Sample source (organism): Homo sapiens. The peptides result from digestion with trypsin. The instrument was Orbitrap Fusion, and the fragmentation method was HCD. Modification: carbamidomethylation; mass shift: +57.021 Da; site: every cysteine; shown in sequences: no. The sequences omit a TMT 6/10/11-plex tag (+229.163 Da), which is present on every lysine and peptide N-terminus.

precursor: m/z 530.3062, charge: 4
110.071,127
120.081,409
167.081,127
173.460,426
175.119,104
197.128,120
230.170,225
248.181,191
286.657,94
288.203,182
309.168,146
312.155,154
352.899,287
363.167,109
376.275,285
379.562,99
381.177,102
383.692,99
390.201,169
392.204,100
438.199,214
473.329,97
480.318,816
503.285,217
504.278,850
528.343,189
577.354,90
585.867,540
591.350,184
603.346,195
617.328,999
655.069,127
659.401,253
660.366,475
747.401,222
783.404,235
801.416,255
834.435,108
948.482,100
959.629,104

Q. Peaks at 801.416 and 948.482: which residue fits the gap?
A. The residue matching the gap of 147.066 is phenylalanine (F), residue mass 147.068.

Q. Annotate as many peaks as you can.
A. imm. F = 120.08, cleaved tag = 230.17, y5+++ = 352.90, y1 = 376.28, b1 = 390.20, int NPPE = 438.20, y4++ = 480.32, b2 = 503.29, y6-NH3++ = 577.35, y6++ = 585.87, b3 = 617.33, y7++ = 659.40, b5-H2O = 783.40, b5 = 801.42, b6 = 948.48, y4 = 959.63

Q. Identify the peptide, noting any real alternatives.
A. CLNPSFNPPEKK
Conf.: near certain, 99%

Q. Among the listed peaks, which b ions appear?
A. b1, b2, b3, b5 and b6.

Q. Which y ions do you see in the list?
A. y1, y4, y5, y6 and y7.